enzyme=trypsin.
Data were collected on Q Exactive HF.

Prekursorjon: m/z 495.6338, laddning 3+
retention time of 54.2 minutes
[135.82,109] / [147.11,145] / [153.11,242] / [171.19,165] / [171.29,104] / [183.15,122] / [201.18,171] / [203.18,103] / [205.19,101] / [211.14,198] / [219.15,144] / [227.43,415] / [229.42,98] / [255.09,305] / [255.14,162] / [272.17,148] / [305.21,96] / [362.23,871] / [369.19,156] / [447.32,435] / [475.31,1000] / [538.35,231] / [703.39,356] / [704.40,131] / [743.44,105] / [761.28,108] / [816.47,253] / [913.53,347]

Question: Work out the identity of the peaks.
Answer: 272.17 = y(2) +PR | 703.39 = y(6) | 816.47 = y(7) +L | 913.53 = y(8) +P | 362.23 = b(1) +(itraq8)-G | 475.31 = b(2) +L | 255.14 = y(2)-NH3 | 369.19 = y(3)-NH3 | 447.32 = a(2) | 183.15 = int LP-CO | 211.14 = int LP

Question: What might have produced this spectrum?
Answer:
#1 (itraq8)-GLPPLGFLNPR (firm, 99%)